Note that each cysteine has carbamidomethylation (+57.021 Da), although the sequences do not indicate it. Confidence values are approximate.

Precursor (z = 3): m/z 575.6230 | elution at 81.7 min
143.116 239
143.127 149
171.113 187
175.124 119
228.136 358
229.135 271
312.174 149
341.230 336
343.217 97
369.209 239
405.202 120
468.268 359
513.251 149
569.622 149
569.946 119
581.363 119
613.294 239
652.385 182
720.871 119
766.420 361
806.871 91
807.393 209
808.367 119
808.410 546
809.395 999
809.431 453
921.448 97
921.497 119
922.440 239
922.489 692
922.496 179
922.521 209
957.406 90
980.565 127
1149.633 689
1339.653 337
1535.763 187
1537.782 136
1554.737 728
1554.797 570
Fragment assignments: y2 +HR (312.17) | y4 +VG (468.27) | y5 +I (581.36) | y6 +A (652.39) | y7 +N (766.42) | y9 +TI (980.57) | y12 +DED (1339.65) | y13++ +T (720.87) | y14 +N (1554.74) | b2 +GI (171.11) | a2 (143.12) | p-H2O+++ (569.62) | p-NH3+++ (569.95)
Possible sequences:
  GINTDEDTINAIVGHR | 0.99
Mods: none | Formula: C71H117N23O27 | Error: -1.0 ppm | Bond coverage: 9 of 15 | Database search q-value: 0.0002 | Protein match: Annexin (D915_002889, A0A4E0RFB1) | Protein positions: 94-109 | Taxon: Fasciola hepatica

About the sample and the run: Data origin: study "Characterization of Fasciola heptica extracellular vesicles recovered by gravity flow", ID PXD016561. The sample derives from Fasciola hepatica. Sample conditions: material: extracellular vesicles from excretory-secretory products; time: adult stage, 5 h culture; extract: gravity flow dialysis isolation. Proteolysis was carried out with trypsin.